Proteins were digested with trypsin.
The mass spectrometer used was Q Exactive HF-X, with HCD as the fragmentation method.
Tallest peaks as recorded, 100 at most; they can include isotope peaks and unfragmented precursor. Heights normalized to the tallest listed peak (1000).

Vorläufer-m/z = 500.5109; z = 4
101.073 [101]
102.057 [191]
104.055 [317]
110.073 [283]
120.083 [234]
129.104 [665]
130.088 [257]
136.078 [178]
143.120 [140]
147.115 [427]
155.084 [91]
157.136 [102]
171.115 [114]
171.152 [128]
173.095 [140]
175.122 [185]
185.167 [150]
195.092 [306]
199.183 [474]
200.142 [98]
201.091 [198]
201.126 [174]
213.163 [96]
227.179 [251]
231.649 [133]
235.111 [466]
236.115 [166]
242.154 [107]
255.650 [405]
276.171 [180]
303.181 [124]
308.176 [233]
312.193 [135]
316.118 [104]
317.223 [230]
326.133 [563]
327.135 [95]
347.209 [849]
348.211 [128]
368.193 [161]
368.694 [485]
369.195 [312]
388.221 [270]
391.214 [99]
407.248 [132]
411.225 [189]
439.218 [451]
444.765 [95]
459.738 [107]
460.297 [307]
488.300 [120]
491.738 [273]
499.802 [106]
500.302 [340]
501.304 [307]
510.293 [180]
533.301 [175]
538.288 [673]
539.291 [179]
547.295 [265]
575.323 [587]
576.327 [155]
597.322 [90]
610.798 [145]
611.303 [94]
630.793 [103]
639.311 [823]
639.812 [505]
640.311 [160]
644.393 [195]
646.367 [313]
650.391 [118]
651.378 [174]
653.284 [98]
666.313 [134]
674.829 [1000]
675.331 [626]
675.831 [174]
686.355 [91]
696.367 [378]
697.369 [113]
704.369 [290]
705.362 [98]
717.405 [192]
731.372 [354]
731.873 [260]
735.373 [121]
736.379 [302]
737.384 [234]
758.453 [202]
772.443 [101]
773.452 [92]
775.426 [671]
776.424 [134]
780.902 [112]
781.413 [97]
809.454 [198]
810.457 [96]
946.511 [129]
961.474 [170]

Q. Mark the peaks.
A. 147.115 is y(1); 317.223 is y(3); 533.301 is y(5); 696.367 is y(6); 809.454 is y(7); 946.511 is y(8); 610.798 is y(10)²⁺; 639.311 is y(11)²⁺; 674.829 is y(12)²⁺; 731.372 is y(13)²⁺; 780.902 is y(14)²⁺; 326.133 is b(3); 439.218 is b(4); 538.288 is b(5); 651.378 is b(6); 129.104 is y(1)-H2O; 130.088 is y(1)-NH3; 630.793 is y(11)-NH3²⁺; 666.313 is y(12)-NH3²⁺; 411.225 is a(4); 510.293 is a(5); 242.154 is int(LAG); 308.176 is int(GHI); 407.248 is int(GHIV); 102.057 is E immonium; 104.055 is M immonium; 110.073 is H immonium; 136.078 is Y immonium; 327.135 is b(3) 13C; 539.291 is b(5) 13C; 611.303 is y(10)²⁺ 13C; 639.812 is y(11)²⁺ 13C; 640.311 is y(11)²⁺ 13C2; 675.331 is y(12)²⁺ 13C; 675.831 is y(12)²⁺ 13C2; 697.369 is y(6) 13C; 731.873 is y(13)²⁺ 13C; 810.457 is y(7) 13C

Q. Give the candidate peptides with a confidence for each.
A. MGHIVLAGC(+57.02)NHIYSEGLK
Est. probability: 0.99

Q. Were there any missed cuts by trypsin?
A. Count: 0.

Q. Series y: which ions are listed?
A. y1, y3, y5, y6, y7, y8, y10, y11, y12, y13 and y14.